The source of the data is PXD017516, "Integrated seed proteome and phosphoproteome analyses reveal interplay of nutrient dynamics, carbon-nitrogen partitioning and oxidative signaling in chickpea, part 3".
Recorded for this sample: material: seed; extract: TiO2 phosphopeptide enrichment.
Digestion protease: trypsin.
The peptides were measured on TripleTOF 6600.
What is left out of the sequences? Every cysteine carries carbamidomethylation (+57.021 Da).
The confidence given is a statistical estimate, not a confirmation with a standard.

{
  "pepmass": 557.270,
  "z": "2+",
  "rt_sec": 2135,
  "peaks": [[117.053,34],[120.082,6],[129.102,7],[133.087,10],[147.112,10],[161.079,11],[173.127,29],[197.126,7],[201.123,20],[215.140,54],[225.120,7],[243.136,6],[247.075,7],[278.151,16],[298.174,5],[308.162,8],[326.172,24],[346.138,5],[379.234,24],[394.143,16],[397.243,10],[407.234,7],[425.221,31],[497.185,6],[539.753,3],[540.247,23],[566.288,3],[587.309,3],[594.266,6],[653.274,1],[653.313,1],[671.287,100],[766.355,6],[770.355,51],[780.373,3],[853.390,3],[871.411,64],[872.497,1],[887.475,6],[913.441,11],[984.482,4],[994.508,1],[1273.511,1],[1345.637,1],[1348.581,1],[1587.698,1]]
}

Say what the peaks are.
{"imm(F)": 120.082, "y1-H2O": 129.102, "y1": 147.112, "int TV-CO": 173.127, "int TV": 201.123, "a2": 215.140, "b2-H2O": 225.120, "b2": 243.136, "int MD": 247.075, "y2": 278.151, "b3-H2O": 326.172, "int MDF": 394.143, "y3": 425.221, "y4": 540.247, "y5-H2O": 653.274, "y5": 671.287, "y6": 770.355, "y7-H2O": 853.390, "y8": 984.482}

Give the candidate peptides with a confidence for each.
ELTVMDFMK (prob. 99%)

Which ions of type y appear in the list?
y1, y2, y3, y4, y5, y6 and y8.